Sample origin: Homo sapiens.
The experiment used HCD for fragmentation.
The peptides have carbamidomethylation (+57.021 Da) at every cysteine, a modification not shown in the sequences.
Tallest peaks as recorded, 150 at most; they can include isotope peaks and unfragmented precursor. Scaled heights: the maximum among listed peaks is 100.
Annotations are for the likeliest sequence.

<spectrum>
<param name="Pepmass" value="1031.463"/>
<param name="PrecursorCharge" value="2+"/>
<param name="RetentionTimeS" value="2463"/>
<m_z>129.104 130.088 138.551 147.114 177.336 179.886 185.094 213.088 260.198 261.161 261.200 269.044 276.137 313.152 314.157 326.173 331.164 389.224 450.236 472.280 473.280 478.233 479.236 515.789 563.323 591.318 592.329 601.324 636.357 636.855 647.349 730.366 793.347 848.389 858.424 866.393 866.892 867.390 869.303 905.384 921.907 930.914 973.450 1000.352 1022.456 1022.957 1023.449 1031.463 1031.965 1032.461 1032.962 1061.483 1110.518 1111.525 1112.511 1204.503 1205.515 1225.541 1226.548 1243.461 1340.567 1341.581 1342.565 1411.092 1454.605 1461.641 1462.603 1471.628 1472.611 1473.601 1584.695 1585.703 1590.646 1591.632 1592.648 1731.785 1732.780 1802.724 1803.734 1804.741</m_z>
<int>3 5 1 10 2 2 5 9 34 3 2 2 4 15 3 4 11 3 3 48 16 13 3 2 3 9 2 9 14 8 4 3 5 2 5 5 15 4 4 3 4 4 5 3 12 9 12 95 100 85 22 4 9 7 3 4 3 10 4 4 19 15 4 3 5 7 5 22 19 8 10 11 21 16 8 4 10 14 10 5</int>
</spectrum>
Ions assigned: {"129.104": "y1-H2O", "130.088": "y1-NH3", "147.114": "y1", "185.094": "b2-H2O", "213.088": "internal PD", "260.198": "y2", "261.161": "internal FL", "261.200": "y2 isotope", "276.137": "internal QF", "313.152": "b3-H2O", "314.157": "b3-H2O isotope", "326.173": "internal PDL", "331.164": "b3", "389.224": "internal QFL", "450.236": "a4", "472.280": "y4", "473.280": "y4 isotope", "478.233": "b4", "479.236": "b4 isotope", "563.323": "a5", "591.318": "b5", "601.324": "y5", "730.366": "y6", "858.424": "y7", "866.393": "y14 2+", "921.907": "y15-NH3 2+", "973.450": "y8", "1022.456": "precursor-H2O 2+", "1022.957": "precursor-H2O 2+ isotope", "1031.463": "precursor 2+", "1031.965": "precursor 2+ isotope", "1032.461": "precursor 2+ 2nd isotope", "1032.962": "precursor 2+ 3rd isotope", "1110.518": "y9", "1111.525": "y9 isotope", "1204.503": "b10", "1205.515": "b10 isotope", "1225.541": "y10", "1226.548": "y10 isotope", "1340.567": "y11", "1341.581": "y11 isotope", "1471.628": "y12", "1584.695": "y13", "1585.703": "y13 isotope", "1590.646": "b13", "1731.785": "y14", "1802.724": "b15", "1803.734": "b15 isotope", "1804.741": "b15 2nd isotope"}
Possible sequences:
- TTQFLMDDHDQEEPDLK | firm, 99%
Modified residues: none | Elemental formula: C87H132N22O34S | Calculated mass: 2060.8997 Da | Precursor neutral mass: 2060.911 Da | Residues the ladder does not order: T1-Q3, P14-D15